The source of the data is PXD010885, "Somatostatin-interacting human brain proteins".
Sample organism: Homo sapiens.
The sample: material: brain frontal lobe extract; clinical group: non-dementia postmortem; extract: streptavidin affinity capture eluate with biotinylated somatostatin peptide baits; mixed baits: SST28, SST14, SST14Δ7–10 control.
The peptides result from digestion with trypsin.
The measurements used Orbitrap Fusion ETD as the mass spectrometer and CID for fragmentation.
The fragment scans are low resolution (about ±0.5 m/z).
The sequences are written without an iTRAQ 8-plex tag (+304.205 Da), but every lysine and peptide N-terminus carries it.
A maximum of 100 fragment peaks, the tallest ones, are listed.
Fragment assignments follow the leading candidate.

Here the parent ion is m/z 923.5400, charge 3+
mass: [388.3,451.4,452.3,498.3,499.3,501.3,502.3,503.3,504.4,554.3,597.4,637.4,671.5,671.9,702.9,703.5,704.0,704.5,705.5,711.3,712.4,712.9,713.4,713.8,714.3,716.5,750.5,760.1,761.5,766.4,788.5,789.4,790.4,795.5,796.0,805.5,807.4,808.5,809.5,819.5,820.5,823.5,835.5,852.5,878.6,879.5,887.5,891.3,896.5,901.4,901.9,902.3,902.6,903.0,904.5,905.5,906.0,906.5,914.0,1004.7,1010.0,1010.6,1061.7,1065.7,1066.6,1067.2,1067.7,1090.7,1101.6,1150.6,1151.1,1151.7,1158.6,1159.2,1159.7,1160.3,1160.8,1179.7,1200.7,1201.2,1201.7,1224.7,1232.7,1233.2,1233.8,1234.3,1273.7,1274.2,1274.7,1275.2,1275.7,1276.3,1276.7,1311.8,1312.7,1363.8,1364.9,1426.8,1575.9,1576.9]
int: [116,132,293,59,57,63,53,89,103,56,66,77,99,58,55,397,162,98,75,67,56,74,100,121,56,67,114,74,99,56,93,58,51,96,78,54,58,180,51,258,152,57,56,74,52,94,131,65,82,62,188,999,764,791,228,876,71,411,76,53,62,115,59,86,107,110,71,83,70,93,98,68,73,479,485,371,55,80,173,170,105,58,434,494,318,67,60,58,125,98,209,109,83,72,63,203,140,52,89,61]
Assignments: 451.4 = y1 | 637.4 = y3 | 750.5 = y4 | 879.5 = y5 | 1065.7 = y6 | 1179.7 = y7 | 1363.8 = y9 | 1575.9 = y11 | 788.5 = y11++ | 1004.7 = y12++ | 1159.2 = y15++ | 452.3 = b1 | 761.5 = b4 | 597.4 = b5++ | 703.5 = b7++ | 760.1 = b8++ | 795.5 = b9++ | 852.5 = b10++ | 1010.6 = b12++ | 1066.6 = b13++ | 1273.7 = b6-NH3 | 1364.9 = y9 isotope | 1576.9 = y11 isotope
Ranked matches:
  M(+15.99)PVIKPDIANWELSVK (prob. 0.99)
Calculated mass: 2767.6074 Da
Mass error: -3.3 ppm
Intensity explained: 20%
From protein: Propionyl-CoA carboxylase alpha chain, mitochondrial (PCCA, P05165)
Species: Homo sapiens
Order not fixed by the main ion series: P2-I4, P6-D7, S14-V15